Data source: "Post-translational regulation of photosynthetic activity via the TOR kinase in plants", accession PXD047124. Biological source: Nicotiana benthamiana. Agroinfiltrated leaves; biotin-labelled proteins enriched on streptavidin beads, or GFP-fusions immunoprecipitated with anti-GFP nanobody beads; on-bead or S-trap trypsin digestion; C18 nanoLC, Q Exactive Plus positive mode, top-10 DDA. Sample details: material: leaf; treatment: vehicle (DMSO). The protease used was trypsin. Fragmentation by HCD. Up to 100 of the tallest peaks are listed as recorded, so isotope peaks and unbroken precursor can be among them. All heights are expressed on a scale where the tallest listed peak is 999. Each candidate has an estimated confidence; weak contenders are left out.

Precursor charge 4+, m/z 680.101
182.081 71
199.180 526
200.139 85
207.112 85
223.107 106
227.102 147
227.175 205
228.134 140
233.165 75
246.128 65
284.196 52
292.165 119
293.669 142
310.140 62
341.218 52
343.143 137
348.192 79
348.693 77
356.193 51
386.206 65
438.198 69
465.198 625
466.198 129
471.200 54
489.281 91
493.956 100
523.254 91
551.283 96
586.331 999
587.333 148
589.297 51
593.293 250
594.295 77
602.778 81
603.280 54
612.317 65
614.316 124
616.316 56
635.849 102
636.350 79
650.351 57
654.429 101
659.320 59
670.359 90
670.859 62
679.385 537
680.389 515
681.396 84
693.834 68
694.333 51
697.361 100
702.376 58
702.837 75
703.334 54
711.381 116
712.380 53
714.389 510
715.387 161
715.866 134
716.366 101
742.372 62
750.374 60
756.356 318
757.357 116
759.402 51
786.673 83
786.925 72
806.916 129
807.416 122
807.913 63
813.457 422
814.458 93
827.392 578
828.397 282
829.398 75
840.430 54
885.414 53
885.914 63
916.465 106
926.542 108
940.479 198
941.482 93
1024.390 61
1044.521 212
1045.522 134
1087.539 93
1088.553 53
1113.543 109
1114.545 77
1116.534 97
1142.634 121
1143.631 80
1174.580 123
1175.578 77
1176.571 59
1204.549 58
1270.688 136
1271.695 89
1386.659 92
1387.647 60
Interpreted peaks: 182.081 y1 +Y, 465.198 y4 +PEG, 593.293 y5 +K, 756.356 y6 +Y, 827.392 y7 +A, 940.479 y8 +I, 1087.539 y9 +F, 1174.580 y10 +S, 227.175 b2 +II, 284.196 b3 +G, 759.402 b7, 1142.634 b10 +RQV, 1270.688 b11 +Q, 635.849 b11++, 715.866 b12++ +C(+57.02), 742.372 b7-NH3, 806.916 b14-H2O++, 199.180 a2, 348.192 ISF internal, 356.193 QVQ internal, 466.198 y4 13C, 594.295 y5 13C, 636.350 b11++ 13C, 716.366 b12++ 13C, 757.357 y6 13C, 807.416 b14-H2O++ 13C, 807.913 b14-H2O++ 13C2, 828.397 y7 13C, 829.398 y7 13C2, 941.482 y8 13C, 1143.631 b10 13C, 1175.578 y10 13C, 1176.571 y10 13C2, 1271.695 b11 13C
Ranking:
1) IIGFDNVRQVQC(+57.02)ISFIAYKPEGY, 99%
Modified residues: carbamidomethylation on C12
Monoisotopic mass: 2716.3683 Da
Intensity explained: 39%
Bond coverage: 14 of 22
Observed mass: 2716.375 Da
Order taken from the database: F4-V7, R8-V10, P20-G22